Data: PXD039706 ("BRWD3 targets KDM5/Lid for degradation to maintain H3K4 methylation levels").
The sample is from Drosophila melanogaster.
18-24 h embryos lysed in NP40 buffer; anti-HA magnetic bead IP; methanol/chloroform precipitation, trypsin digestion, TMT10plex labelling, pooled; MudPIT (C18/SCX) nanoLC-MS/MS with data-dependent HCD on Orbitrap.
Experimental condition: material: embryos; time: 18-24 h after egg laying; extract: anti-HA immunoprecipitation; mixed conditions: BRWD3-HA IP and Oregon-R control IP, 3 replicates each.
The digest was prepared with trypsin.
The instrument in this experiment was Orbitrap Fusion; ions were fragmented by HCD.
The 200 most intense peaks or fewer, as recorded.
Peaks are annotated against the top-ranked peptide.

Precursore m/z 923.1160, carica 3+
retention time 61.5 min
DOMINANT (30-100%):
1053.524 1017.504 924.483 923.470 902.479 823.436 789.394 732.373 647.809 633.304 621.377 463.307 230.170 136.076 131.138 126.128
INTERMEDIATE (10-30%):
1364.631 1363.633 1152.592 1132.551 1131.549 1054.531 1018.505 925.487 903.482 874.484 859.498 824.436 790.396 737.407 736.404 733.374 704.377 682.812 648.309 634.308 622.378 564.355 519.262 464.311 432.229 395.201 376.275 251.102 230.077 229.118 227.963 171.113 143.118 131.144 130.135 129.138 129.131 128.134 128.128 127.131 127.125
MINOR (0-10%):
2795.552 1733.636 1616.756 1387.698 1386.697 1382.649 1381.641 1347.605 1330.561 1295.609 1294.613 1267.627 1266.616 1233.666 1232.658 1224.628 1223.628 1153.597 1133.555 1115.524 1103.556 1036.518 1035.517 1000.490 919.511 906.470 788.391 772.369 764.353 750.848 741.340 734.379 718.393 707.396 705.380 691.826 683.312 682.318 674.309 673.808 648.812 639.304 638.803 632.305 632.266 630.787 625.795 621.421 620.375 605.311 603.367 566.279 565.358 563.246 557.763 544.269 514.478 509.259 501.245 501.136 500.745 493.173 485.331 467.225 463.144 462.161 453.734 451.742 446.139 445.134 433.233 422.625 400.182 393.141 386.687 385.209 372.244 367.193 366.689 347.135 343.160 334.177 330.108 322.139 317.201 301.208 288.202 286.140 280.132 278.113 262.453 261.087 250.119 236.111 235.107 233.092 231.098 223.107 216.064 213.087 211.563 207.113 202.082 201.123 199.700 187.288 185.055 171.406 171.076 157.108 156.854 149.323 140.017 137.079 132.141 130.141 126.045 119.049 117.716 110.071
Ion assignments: 126.128: reporter ion, 127.125: reporter ion, 127.131: reporter ion, 128.128: reporter ion, 128.134: reporter ion, 129.131: reporter ion, 129.138: reporter ion, 130.135: reporter ion, 130.141: reporter ion, 131.138: reporter ion, 131.144: reporter ion, 132.141: reporter ion M+1, 136.076: Y immonium, 137.079: Y immonium M+1, 143.118: int. GI-CO, 171.113: int. GI, 201.123: int. ID-CO, 202.082: int. SN, 207.113: int. YA-CO, 213.087: int. ET-H2O, 223.107: int. YS-CO, 229.118: int. ID, 230.077: int. DN, 230.170: intact tag, 231.098: int. ET, 233.092: int. YS-H2O, 235.107: int. YA, 236.111: int. YA M+1, 250.119: int. NY-CO, 251.102: int. YS, 278.113: int. NY, 286.140: int. GID, 317.201: b1, 322.139: int. SYA, 334.177: int. YAV, 343.160: int. IDN, 376.275: y1, 385.209: int. VGID, 393.141: int. DNY, 400.182: int. GIDN, 432.229: b2, 433.233: b2 M+1, 463.307: y2, 464.311: y2 M+1, 519.262: b3, 564.355: y3, 565.358: y3 M+1, 603.367: y4-H2O, 605.311: a4, 621.377: y4, 622.378: y4 M+1, 633.304: b4, 634.308: b4 M+1, 704.377: a5, 705.380: a5 M+1, 718.393: y5-H2O, 732.373: b5, 733.374: b5 M+1, 734.379: b5 M+2, 736.404: y5, 737.407: y5 M+1, 772.369: b6-NH3, 789.394: b6, 790.396: b6 M+1, 823.436: y6, 824.436: y6 M+1, 874.484: a7, 902.479: b7, 903.482: b7 M+1, 906.470: y7-H2O, 1017.504: b8, 1018.505: b8 M+1, 1035.517: y8-H2O, 1036.518: y8-H2O M+1, 1053.524: y8, 1054.531: y8 M+1, 1103.556: a9, 1131.549: b9, 1132.551: b9 M+1, 1133.555: b9 M+2, 1152.592: y9, 1153.597: y9 M+1, 1223.628: y10, 1224.628: y10 M+1, 1266.616: a10, 1267.627: a10 M+1, 1294.613: b10, 1295.609: b10 M+1, 1363.633: b11-H2O, 1364.631: b11-H2O M+1, 1381.641: b11, 1382.649: b11 M+1, 1386.697: y11, 1387.698: y11 M+1
Ranked matches:
1. [TMT6plex]-SDSNVGIDNYSYAVETSDGTSK[TMT6plex] (almost certain, 99%)
Modified residues: a TMT 6/10/11-plex tag on the N-terminus and a TMT 6/10/11-plex tag on K22
Mass error: +0.9 ppm
Explained intensity: 77%
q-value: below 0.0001
Order not fixed by the main ion series: E15-T16